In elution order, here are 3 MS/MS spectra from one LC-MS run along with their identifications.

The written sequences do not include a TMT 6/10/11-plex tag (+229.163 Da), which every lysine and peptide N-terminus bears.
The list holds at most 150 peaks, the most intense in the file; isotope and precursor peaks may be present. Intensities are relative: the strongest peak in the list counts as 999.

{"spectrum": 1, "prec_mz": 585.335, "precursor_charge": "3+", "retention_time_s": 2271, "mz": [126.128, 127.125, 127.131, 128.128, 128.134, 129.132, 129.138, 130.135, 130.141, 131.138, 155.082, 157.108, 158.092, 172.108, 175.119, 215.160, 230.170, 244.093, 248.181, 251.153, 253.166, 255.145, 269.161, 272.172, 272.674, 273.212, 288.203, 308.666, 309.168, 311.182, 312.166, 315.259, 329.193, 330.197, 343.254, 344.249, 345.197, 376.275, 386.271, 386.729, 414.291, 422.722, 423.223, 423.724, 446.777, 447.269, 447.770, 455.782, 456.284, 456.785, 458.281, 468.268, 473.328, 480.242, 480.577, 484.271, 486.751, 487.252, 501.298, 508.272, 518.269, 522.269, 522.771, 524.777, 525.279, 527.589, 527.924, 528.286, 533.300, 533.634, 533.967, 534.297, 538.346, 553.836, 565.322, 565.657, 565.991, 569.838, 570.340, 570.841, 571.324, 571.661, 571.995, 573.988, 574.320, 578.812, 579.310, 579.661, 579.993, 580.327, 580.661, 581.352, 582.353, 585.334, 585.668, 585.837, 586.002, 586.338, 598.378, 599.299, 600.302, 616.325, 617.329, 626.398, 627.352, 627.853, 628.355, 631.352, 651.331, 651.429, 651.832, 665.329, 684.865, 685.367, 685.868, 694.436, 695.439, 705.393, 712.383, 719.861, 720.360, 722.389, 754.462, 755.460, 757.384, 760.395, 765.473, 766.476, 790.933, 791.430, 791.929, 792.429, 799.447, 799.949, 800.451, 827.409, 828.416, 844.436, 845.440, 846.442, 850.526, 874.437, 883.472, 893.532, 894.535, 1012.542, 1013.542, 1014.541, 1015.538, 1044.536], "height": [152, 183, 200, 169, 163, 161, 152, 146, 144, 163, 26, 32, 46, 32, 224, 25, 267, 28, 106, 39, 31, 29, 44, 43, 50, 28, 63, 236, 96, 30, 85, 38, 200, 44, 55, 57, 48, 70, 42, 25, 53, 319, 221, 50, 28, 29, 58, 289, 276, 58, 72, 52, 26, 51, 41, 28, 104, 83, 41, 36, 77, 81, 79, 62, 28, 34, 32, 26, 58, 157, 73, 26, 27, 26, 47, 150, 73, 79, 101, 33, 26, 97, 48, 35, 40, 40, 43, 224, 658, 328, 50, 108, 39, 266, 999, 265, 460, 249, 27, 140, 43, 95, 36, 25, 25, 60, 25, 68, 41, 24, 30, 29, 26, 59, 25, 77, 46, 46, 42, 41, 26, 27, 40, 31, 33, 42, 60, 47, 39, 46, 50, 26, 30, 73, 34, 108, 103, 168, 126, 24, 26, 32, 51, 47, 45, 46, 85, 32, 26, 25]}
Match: RDDLDQALLRPGR
Estimated confidence: 0.99
Alternative assignments: none
Assigned peaks: 422.722 (b5^2), 455.782 (y8^2), 456.284 (y8^2 M+1), 230.170 (cleaved tag), 585.334 (prec^3), 308.666 (b3^2), 175.119 (y1), 579.661 (prec-NH3^3), 423.223 (b5^2 M+1), 127.131 (tag reporter), 329.193 (y3), 127.125 (tag reporter), 128.128 (tag reporter), 844.436 (b5), 131.138 (tag reporter), 128.134 (tag reporter), 129.132 (tag reporter), 129.138 (tag reporter), 126.128 (tag reporter), 130.135 (tag reporter), 130.141 (tag reporter), 599.299 (b3-NH3), 845.440 (b5 M+1), 827.409 (b5-NH3), 581.352 (y5-NH3), 486.751 (b6^2), 828.416 (b5-NH3 M+1), 570.340 (y10^2 M+1), 309.168 (b3^2 M+1), 616.325 (b3), 312.166 (y3-NH3), 487.252 (b6^2 M+1), 522.269 (b7^2), 522.771 (b7^2 M+1), 569.838 (y10^2), 694.436 (y6-NH3), 765.473 (y7-NH3), 456.785 (y8^2 M+2), 468.268 (y4-NH3), 423.724 (b5^2 M+2), 893.532 (y8-NH3), 766.476 (y7-NH3 M+1), 158.092 (y1-NH3), 695.439 (y6-NH3 M+1), 894.535 (y8-NH3 M+1), 330.197 (y3 M+1), 600.302 (b3-NH3 M+1), 579.310 (b8^2 M+1), 386.271 (b1), 712.383 (b4-NH3), 501.298 (b2), 578.812 (b8^2), 582.353 (y5-NH3 M+1), 251.153 (b2^2), 617.329 (b3 M+1), 570.841 (y10^2 M+2), 157.108 (y1-H2O), 311.182 (y3-H2O), 447.269 (y8-NH3^2), 244.093 (internal DQ), 484.271 (b2-NH3), 598.378 (y5), 684.865 (y12^2), 155.082 (internal PG), 627.352 (y11^2), 846.442 (b5 M+2)

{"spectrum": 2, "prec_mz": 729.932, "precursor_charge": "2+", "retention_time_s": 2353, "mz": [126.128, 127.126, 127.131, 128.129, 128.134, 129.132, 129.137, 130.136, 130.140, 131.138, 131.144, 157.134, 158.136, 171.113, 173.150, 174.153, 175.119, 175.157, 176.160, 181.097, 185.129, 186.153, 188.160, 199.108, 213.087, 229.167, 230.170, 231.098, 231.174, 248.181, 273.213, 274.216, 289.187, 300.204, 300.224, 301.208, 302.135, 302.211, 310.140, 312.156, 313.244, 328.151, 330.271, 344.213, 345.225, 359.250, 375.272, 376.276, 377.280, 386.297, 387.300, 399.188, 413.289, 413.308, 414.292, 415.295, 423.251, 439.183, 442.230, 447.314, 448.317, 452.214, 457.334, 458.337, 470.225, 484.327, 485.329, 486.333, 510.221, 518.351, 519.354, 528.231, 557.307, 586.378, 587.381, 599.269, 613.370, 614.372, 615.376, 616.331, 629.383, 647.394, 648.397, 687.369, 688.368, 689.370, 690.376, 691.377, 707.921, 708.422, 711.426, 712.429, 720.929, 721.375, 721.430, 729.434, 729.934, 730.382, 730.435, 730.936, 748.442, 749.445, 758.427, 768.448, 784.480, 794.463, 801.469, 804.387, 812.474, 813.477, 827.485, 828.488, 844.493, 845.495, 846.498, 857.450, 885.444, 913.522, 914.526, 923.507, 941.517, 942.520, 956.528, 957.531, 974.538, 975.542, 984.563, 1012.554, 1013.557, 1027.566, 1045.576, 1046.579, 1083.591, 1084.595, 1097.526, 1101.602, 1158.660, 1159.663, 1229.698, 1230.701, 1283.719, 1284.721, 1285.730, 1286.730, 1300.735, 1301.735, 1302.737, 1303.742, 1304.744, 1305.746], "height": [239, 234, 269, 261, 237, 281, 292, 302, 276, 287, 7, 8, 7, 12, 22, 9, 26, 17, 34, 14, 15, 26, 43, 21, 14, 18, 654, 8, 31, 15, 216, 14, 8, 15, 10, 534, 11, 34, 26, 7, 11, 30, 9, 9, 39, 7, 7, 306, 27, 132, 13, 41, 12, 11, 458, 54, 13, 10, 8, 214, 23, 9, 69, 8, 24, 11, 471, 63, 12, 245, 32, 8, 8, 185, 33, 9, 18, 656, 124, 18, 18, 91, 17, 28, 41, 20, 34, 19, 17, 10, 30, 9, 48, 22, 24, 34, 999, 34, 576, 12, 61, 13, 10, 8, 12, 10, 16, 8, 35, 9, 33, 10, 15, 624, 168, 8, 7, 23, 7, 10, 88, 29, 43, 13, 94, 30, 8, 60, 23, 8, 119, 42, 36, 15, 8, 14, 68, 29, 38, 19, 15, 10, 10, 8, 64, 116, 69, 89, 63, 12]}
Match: ALAEPTEAAK
Estimated confidence: 0.99
Alternative assignments: none
Assigned peaks: 729.934 (prec^2), 614.372 (b4), 230.170 (cleaved tag), 845.495 (y6), 730.435 (prec^2 M+1), 301.208 (b1), 485.329 (b3), 414.292 (b2), 376.276 (y1), 130.136 (tag reporter), 129.137 (tag reporter), 131.138 (tag reporter), 129.132 (tag reporter), 130.140 (tag reporter), 127.131 (tag reporter), 128.129 (tag reporter), 518.351 (y3), 126.128 (tag reporter), 128.134 (tag reporter), 127.126 (tag reporter), 273.213 (a1), 447.314 (y2), 586.378 (a4), 846.498 (y6 M+1), 386.297 (a2), 615.376 (b4 M+1), 1045.576 (y8), 974.538 (y7), 647.394 (y4), 941.517 (b7), 457.334 (a3), 1158.660 (y9), 486.333 (b3 M+1), 748.442 (y5), 1012.554 (b8), 415.295 (b2 M+1), 720.929 (prec-H2O^2), 956.528 (y7-H2O), 1046.579 (y8 M+1), 399.188 (internal AEPT), 1083.591 (b9), 812.474 (b6), 302.211 (b1 M+1), 827.485 (y6-H2O), 587.381 (a4 M+1), 519.354 (y3 M+1), 231.174 (cleaved tag M+1), 975.542 (y7 M+1), 328.151 (internal EPT), 711.426 (b5), 1159.663 (y9 M+1), 942.520 (b7 M+1), 377.280 (y1 M+1), 310.140 (internal EPT-H2O), 470.225 (internal PTEAA), 721.430 (prec-H2O^2 M+1), 913.522 (a7), 1013.557 (b8 M+1), 448.317 (y2 M+1), 199.108 (internal PT), 629.383 (y4-H2O), 648.397 (y4 M+1), 1084.595 (b9 M+1), 185.129 (internal LA), 181.097 (internal PT-H2O), 274.216 (a1 M+1), 213.087 (internal TE-H2O), 749.445 (y5 M+1), 957.531 (y7-H2O M+1), 423.251 (y6^2), 387.300 (a2 M+1), 784.480 (a6), 730.936 (prec^2 M+2), 171.113 (internal PT-CO), 302.135 (internal TEA), 794.463 (b6-H2O), 828.488 (y6-H2O M+1), 923.507 (b7-H2O), 813.477 (b6 M+1), 712.429 (b5 M+1), 458.337 (a3 M+1), 231.098 (internal TE), 157.134 (internal LA-CO), 984.563 (a8), 1027.566 (y8-H2O), 914.526 (a7 M+1), 131.144 (tag reporter), 359.250 (y1-NH3)

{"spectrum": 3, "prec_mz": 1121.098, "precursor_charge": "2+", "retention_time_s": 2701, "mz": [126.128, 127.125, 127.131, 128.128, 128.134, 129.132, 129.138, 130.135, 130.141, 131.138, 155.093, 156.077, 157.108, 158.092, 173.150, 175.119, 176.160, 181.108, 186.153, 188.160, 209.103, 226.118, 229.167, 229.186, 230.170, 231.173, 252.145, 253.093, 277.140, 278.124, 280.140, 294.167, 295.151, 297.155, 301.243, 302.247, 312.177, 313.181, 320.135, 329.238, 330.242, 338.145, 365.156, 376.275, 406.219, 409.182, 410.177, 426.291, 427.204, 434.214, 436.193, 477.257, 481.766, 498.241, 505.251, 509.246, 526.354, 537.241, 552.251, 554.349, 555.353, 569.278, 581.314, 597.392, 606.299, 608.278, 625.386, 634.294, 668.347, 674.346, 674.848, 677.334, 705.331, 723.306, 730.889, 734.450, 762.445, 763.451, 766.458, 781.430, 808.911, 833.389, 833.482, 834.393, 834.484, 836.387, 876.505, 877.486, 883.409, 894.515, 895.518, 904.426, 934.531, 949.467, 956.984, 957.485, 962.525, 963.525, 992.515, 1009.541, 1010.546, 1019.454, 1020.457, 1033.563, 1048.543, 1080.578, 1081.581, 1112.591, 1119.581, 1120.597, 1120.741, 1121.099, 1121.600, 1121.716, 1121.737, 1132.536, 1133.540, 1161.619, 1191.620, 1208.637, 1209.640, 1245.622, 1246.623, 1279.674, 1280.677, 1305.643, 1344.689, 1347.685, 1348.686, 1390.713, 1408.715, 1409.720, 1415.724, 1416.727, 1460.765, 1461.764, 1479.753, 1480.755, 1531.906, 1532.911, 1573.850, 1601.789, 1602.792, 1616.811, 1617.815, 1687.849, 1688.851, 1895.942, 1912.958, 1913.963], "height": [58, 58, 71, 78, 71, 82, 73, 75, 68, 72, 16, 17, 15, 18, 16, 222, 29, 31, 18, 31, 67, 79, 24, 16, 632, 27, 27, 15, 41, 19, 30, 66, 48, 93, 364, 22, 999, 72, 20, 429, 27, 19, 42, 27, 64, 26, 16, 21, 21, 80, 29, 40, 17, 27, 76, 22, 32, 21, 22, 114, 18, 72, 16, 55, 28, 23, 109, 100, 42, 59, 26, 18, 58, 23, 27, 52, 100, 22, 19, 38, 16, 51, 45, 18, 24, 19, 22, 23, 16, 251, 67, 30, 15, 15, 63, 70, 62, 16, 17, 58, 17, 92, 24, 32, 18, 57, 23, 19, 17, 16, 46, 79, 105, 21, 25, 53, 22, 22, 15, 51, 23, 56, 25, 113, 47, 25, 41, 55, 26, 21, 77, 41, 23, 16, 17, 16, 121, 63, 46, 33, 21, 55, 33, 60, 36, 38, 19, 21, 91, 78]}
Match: VPQAHAEAQADLLVAADHR
Estimated confidence: 0.99
Alternative assignments: none
Assigned peaks: 312.177 (y2), 230.170 (cleaved tag), 329.238 (b1), 301.243 (a1), 894.515 (y8), 175.119 (y1), 1479.753 (y14), 554.349 (b3), 1279.674 (y12), 625.386 (b4), 1121.600 (prec^2 M+1), 762.445 (b5), 634.294 (internal PQAHAE), 297.155 (internal PQA), 1912.958 (y18), 129.132 (tag reporter), 434.214 (internal PQAH), 1121.099 (prec^2), 226.118 (internal PQ), 128.128 (tag reporter), 1913.963 (y18 M+1), 1408.715 (y13), 505.251 (internal PQAHA), 130.135 (tag reporter), 129.138 (tag reporter), 313.181 (y2 M+1), 569.278 (y5), 131.138 (tag reporter), 128.134 (tag reporter), 127.131 (tag reporter), 957.485 (y18^2 M+1), 130.141 (tag reporter), 895.518 (y8 M+1), 209.103 (internal AH), 294.167 (y2-H2O), 956.984 (y18^2), 1480.755 (y14 M+1), 962.525 (b7), 1616.811 (y15), 674.346 (b11^2), 1009.541 (y9), 127.125 (tag reporter), 126.128 (tag reporter), 1080.578 (y10), 1347.685 (b11), 597.392 (a4), 734.450 (a5), 1208.637 (y11), 295.151 (y2-NH3), 1280.677 (y12 M+1), 833.482 (b6), 668.347 (y6), 1409.720 (y13 M+1), 781.430 (y7), 1687.849 (y16), 1617.815 (y15 M+1), 526.354 (a3), 1033.563 (b8), 181.108 (internal AH-CO), 280.140 (internal AHA), 498.241 (y4), 231.173 (cleaved tag M+1), 330.242 (b1 M+1), 730.889 (b12^2), 1348.686 (b11 M+1), 674.848 (b11^2 M+1), 409.182 (internal AHAE), 834.484 (b6 M+1), 1209.640 (y11 M+1), 1081.581 (y10 M+1), 877.486 (y8-NH3), 876.505 (y8-H2O), 1161.619 (b9), 302.247 (a1 M+1), 763.451 (b5 M+1), 552.251 (y5-NH3), 1573.850 (b13), 1390.713 (y13-H2O), 426.291 (b2), 1895.942 (y18-NH3), 427.204 (y3), 320.135 (internal HAE-H2O), 338.145 (internal HAE), 1112.591 (prec-NH3^2), 1688.851 (y16 M+1), 158.092 (y1-NH3), 555.353 (b3 M+1), 1460.765 (b12), 992.515 (y9-NH3), 1010.546 (y9 M+1), 410.177 (y3-NH3), 1461.764 (b12 M+1), 808.911 (y15^2), 963.525 (b7 M+1), 581.314 (b9^2), 934.531 (a7), 157.108 (y1-H2O), 1191.620 (y11-NH3), 253.093 (internal DH)

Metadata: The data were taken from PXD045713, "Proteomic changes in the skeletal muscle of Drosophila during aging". Source organism: Drosophila melanogaster. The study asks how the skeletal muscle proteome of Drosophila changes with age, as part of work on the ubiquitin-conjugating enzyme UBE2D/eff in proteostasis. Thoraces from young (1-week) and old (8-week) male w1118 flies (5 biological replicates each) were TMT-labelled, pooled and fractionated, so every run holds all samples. Protease for the digest: trypsin. Fragmentation was carried out by HCD, with Orbitrap Fusion as the instrument.